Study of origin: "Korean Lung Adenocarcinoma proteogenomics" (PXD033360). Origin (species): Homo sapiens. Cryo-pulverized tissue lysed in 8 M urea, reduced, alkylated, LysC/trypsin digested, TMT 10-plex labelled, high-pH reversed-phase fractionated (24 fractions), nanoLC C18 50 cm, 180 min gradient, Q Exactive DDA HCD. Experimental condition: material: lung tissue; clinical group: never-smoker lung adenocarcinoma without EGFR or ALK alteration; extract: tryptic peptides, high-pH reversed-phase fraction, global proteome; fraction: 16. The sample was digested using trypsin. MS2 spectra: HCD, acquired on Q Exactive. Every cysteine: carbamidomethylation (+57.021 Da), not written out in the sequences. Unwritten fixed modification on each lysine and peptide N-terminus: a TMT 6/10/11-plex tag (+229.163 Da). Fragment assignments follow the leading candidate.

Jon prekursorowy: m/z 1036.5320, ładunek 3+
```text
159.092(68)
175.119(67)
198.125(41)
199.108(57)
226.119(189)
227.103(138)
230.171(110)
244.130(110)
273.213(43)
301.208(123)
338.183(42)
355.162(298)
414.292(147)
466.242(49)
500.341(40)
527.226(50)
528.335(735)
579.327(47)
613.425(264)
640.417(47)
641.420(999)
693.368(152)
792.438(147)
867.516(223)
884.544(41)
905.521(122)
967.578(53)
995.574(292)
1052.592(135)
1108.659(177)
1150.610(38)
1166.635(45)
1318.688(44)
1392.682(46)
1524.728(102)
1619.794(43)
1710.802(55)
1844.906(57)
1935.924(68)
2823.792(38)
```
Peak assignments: 175.119 = y1, 338.183 = y2, 466.242 = y3, 579.327 = y4, 693.368 = y5, 792.438 = y6, 905.521 = y7, 1052.592 = y8, 1166.635 = y9, 301.208 = b1, 414.292 = b2, 528.335 = b3, 641.420 = b4, 867.516 = b6, 995.574 = b7, 1108.659 = b8, 1524.728 = y12-CH4SO, 1710.802 = y13-CH4SO, 1935.924 = y15-CH4SO, 273.213 = a1, 500.341 = a3, 613.425 = a4, 967.578 = a7, 198.125 = int PQ-CO, 199.108 = int PE-CO, 226.119 = int PQ, 227.103 = int PE, 355.162 = int PEQ, 527.226 = int PQWD, 159.092 = immonium W, 230.171 = tag ion
First choice: ALNIPEQLPQWDM[+15.9949]CNFLVNLQYR
Probability correct: 90%
Could also be: none in contention
Formula: C137[13C]4H216N35[15N]O39S2; Monoisotopic mass: 3106.5571 Da; Precursor mass error: +5.5 ppm; Intensity explained: 92%; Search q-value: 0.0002; From protein: Lysosomal protective protein (CTSA, P10619); Organism: Homo sapiens; Neutral mass: 3106.574 Da